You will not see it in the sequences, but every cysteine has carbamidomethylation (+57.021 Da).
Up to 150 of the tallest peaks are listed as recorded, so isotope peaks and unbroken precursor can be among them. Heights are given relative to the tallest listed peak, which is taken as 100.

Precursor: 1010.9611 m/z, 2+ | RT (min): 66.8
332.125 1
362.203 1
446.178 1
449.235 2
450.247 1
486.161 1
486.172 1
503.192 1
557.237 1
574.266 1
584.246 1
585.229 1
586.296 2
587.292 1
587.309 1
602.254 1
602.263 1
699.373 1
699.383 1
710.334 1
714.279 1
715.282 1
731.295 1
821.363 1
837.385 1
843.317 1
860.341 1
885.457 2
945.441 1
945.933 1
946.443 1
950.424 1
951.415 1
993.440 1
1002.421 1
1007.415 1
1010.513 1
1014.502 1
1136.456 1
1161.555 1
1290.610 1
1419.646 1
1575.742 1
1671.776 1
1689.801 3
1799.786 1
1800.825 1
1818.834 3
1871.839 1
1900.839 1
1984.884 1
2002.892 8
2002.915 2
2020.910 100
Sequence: MAENGVEEFEWLHSSAGK
Posterior probability: 0.90
Bonds covered: 14 of 17
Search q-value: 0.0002
Precursor neutral mass: 2019.908 Da
Order taken from the database: S15-K18
Annotation: 2020.91 -> precursor, 1818.83 -> y16, 1689.80 -> y15, 586.30 -> y6, 449.24 -> y5, 885.46 -> y8, 602.26 -> b6, 1575.74 -> y14, 699.38 -> y7, 503.19 -> b5, 1161.56 -> y10, 860.34 -> b8, 574.27 -> a6, 1419.65 -> y12, 1014.50 -> y9, 486.16 -> b5-NH3, 362.20 -> y4, 945.44 -> y17++, 1800.83 -> y16-H2O, 710.33 -> y12++, 1799.79 -> b16-H2O, 585.23 -> b6-NH3, 1136.46 -> b10, 1290.61 -> y11, 1871.84 -> y17-H2O, 584.25 -> b6-H2O, 1007.42 -> b9, 843.32 -> b8-NH3, 731.30 -> b7, 446.18 -> b4, 332.13 -> b3, 714.28 -> b7-NH3, 821.36 -> b14-H2O++, 1671.78 -> y15-H2O

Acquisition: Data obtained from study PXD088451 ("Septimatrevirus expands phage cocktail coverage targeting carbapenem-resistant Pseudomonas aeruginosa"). Enzymatic digestion was performed using trypsin. Mass spectrometer used: timsTOF HT.